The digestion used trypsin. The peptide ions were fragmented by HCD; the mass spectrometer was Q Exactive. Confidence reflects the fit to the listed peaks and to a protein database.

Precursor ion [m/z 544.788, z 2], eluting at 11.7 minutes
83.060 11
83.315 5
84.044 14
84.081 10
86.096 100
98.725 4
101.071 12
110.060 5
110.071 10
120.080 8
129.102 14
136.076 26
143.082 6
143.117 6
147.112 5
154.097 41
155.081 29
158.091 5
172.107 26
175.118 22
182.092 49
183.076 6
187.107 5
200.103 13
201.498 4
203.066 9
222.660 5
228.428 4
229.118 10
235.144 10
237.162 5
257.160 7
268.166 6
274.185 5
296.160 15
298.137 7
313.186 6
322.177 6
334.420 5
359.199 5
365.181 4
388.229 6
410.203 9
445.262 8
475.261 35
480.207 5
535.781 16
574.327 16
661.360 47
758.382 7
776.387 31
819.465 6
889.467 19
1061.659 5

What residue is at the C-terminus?
Arginine, written R.

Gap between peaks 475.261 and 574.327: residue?
The residue mass of valine (V) is 99.068, which matches the gap of 99.066.

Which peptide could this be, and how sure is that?
* QALDSVSNVR (prob. 0.99)

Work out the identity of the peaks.
mz,ion
86.10,Imm-L/I
182.09,b2-H2O
661.36,y6
475.26,y4
776.39,y7
172.11,a2
175.12,y1
889.47,y8
535.78,precursor-H2O²⁺
574.33,y5
296.16,b3-NH3
84.04,Imm-Q-NH3
200.10,b2
101.07,a1
229.12,LD internal
203.07,DS internal
410.20,b4-H2O
257.16,y2-NH3
758.38,y7-H2O
313.19,b3
322.18,y6-H2O²⁺
388.23,y3
183.08,b2-NH3
274.19,y2
187.11,SV internal
158.09,y1-NH3

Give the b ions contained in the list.
b2 and b3.

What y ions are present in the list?
y1, y2, y3, y4, y5, y6, y7 and y8.

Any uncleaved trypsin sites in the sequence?
It has none.